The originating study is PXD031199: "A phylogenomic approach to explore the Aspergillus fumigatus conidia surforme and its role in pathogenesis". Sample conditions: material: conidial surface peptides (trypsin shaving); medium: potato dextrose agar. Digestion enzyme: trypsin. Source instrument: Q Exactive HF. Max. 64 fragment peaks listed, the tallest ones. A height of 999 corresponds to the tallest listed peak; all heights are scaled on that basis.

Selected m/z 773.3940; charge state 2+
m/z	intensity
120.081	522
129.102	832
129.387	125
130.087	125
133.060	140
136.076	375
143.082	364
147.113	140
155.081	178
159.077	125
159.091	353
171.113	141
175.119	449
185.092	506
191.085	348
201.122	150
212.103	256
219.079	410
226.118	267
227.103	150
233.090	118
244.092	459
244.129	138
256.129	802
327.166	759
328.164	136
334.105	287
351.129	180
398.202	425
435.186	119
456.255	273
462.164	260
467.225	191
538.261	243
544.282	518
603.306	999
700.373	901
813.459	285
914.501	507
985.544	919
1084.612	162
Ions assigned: y1 175.119 | a2 191.085 | b2 219.079 | internal GPA 226.118 | b3 334.105 | b4 462.164 | y6 544.282 | y8 700.373 | y9 813.459 | y10 914.501 | y11 985.544 | y12 1084.612
Best match: SMDQVATLGVGPAGSR
Confidence: 90%
Mods: none | Calculated mass: 1544.7617 Da | Precursor mass error: +7.6 ppm | Share of listed intensity explained: 36% | Bonds covered: 9 of 15 | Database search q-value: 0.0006